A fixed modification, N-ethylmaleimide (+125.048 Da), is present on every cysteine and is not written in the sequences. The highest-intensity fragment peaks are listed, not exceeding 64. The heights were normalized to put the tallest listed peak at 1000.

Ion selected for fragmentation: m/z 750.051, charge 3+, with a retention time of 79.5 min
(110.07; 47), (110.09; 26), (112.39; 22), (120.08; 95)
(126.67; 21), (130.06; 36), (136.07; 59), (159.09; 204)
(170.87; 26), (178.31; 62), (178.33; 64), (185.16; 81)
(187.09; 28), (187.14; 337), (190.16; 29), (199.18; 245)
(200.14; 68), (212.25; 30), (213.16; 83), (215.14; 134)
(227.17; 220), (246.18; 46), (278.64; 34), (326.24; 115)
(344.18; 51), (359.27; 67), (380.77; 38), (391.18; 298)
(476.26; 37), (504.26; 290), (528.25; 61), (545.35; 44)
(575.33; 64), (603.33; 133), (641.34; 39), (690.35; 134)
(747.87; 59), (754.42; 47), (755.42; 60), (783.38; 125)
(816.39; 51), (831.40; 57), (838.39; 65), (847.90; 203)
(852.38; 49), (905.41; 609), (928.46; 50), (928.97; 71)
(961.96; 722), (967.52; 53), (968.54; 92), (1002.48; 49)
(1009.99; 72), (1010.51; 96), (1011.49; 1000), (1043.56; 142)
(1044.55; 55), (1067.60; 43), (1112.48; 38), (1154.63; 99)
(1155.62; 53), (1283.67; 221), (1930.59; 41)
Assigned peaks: [(690.35, "y12 2+"), (747.87, "y13 2+ +D"), (783.38, "y14 2+ +A"), (847.90, "y15 2+ +E"), (905.41, "y16 2+ +D"), (961.96, "y17 2+ +L"), (1011.49, "y18 2+ +V"), (227.17, "b2 +LI"), (326.24, "b3 +V"), (1002.48, "y18-H2O 2+"), (199.18, "a2"), (185.16, "internal IV-CO"), (213.16, "internal IV")]
Best hit: LIVLDEADMMTSQAQSALRR (fairly confident)
Mods: none; Elemental formula: C93H162N28O32S2; Backbone bonds with an ion: 7 of 19; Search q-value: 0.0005; Protein: Replication factor C subunit 3 (FGENESH: predicted gene_5.155, A0A0K3CAH1); Residues whose order the peaks leave open: M9-R20

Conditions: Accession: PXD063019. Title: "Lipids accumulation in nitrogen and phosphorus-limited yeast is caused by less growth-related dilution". The study covers Yarrowia lipolytica and Rhodotorula toruloides. The study tests whether lipid accumulation in nitrogen- or phosphorus-limited oleaginous yeasts comes from higher lipid biosynthetic flux or from less dilution by growth, using 13C-glucose tracing and quantitative proteomics in Rhodotorula toruloides and Yarrowia lipolytica. These runs are label-free, absolute-quantification proteomics of R. toruloides lysate spiked with the UPS2 standard and fractionated by reverse-phase HPLC. Conditions of this sample: strain: IFO0880; material: cells; method: label-free data-dependent acquisition, Orbitrap Fusion Lumos. The sample was digested using trypsin. Which fragmentation method? HCD.